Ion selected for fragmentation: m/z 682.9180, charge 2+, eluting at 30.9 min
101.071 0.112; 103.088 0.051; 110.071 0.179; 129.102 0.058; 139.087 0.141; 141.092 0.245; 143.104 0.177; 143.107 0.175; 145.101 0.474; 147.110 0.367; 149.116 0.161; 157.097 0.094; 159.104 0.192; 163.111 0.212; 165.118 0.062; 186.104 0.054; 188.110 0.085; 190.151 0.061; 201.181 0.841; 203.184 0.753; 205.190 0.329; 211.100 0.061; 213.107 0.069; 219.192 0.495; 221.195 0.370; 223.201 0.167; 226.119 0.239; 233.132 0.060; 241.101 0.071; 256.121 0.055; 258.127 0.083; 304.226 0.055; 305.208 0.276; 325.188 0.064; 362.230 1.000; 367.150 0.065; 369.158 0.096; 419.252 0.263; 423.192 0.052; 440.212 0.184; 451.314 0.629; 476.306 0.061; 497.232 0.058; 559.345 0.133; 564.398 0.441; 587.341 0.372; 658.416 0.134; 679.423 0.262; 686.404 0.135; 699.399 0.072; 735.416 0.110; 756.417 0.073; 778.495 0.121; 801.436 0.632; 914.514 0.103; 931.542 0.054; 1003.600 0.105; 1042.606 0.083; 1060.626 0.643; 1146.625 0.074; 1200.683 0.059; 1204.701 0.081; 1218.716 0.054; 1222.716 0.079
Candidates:
- [iTRAQ8plex]-GPQVDIK[iTRAQ8plex] | probable, 95%
Modifications: an iTRAQ 8-plex tag on the N-terminus and an iTRAQ 8-plex tag on K7; Elemental formula: C47[13C]14H105N15[15N]2O17; Theoretical neutral mass: 1363.8285 Da; Precursor error: -5.1 ppm; Share of listed intensity explained: 35%; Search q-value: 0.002; Neutral mass: 1363.821 Da; Order taken from the database: P2-Q3
Peak labels:
101.071 0.112 immonium Q; 103.088 0.051 ?; 110.071 0.179 ?; 129.102 0.058 ?; 139.087 0.141 ?; 141.092 0.245 ?; 143.104 0.177 ?; 143.107 0.175 ?; 145.101 0.474 ?; 147.110 0.367 ?; 149.116 0.161 ?; 157.097 0.094 ?; 159.104 0.192 ?; 163.111 0.212 ?; 165.118 0.062 ?; 186.104 0.054 ?; 188.110 0.085 ?; 190.151 0.061 ?; 201.181 0.841 ?; 203.184 0.753 ?; 205.190 0.329 ?; 211.100 0.061 ?; 213.107 0.069 ?; 219.192 0.495 ?; 221.195 0.370 ?; 223.201 0.167 ?; 226.119 0.239 ?; 233.132 0.060 ?; 241.101 0.071 ?; 256.121 0.055 ?; 258.127 0.083 ?; 304.226 0.055 ?; 305.208 0.276 whole tag; 325.188 0.064 ?; 362.230 1.000 b1; 367.150 0.065 ?; 369.158 0.096 ?; 419.252 0.263 ?; 423.192 0.052 ?; 440.212 0.184 int PQVD; 451.314 0.629 y1; 476.306 0.061 ?; 497.232 0.058 ?; 559.345 0.133 a3; 564.398 0.441 y2; 587.341 0.372 b3; 658.416 0.134 a4; 679.423 0.262 y3; 686.404 0.135 b4; 699.399 0.072 ?; 735.416 0.110 ?; 756.417 0.073 ?; 778.495 0.121 y4; 801.436 0.632 b5; 914.514 0.103 b6; 931.542 0.054 ?; 1003.600 0.105 y6; 1042.606 0.083 ?; 1060.626 0.643 ?; 1146.625 0.074 ?; 1200.683 0.059 ?; 1204.701 0.081 ?; 1218.716 0.054 ?; 1222.716 0.079 ?

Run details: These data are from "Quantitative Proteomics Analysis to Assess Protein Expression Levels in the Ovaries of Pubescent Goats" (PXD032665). Material from Capra hircus was analysed. Cleavage enzyme: trypsin. The data come from Q Exactive HF.